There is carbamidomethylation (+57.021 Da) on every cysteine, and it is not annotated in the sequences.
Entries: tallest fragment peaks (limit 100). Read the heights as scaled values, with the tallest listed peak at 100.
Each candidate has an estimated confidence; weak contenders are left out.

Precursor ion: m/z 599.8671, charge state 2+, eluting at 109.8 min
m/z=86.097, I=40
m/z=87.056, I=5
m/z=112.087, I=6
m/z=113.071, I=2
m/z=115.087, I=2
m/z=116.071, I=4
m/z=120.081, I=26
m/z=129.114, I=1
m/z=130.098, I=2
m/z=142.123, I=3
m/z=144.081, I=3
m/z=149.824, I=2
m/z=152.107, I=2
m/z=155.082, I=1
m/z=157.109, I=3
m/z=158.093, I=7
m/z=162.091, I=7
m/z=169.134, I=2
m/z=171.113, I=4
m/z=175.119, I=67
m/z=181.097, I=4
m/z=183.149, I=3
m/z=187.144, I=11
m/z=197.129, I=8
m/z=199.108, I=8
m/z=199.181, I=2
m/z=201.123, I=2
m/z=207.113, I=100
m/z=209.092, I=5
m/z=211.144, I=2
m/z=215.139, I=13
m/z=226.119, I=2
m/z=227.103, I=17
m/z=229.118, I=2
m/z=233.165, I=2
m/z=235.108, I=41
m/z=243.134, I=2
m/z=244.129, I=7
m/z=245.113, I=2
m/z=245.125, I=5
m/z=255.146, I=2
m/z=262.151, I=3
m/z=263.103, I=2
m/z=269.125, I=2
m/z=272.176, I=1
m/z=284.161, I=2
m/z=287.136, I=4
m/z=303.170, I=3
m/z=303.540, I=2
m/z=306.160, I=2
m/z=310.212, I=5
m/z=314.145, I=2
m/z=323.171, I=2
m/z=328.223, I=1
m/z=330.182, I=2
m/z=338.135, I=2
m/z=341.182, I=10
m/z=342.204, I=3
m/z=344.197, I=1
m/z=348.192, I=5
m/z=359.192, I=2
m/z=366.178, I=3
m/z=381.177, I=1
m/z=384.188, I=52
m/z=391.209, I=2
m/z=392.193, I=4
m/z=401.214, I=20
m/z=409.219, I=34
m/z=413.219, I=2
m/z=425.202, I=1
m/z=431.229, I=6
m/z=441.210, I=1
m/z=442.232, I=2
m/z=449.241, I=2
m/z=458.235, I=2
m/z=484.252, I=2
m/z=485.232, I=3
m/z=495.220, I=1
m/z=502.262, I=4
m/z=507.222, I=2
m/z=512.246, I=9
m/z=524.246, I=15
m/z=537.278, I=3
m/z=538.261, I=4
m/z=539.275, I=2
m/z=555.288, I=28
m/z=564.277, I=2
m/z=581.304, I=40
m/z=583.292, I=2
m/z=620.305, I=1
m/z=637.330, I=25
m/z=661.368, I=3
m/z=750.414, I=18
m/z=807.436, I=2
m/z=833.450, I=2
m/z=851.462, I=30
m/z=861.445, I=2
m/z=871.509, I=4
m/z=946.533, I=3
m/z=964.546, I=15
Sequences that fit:
  ITLPILLEMR, probability 60%
  ITLPILIEMR, probability 30%
I/L variants: identical fragment masses.
Peak identities for the first candidate: 86.097 = Imm-L/I, 112.087 = Imm-R-NH3, 129.114 = Imm-R, 157.109 = y1-H2O, 158.093 = y1-NH3, 175.119 = y1, 187.144 = a2, 197.129 = b2-H2O, 215.139 = b2, 306.160 = y2, 310.212 = b3-H2O, 328.223 = b3, 661.368 = y5, 871.509 = y7

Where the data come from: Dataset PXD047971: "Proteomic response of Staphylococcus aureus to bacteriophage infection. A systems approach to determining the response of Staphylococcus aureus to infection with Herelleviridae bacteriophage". This one is from Staphylococcus aureus. Sample conditions: strain: SA191REV (sequence type 239); material: cells; medium: LB. Protease for the digest: trypsin. The measurements were made on Q Exactive HF.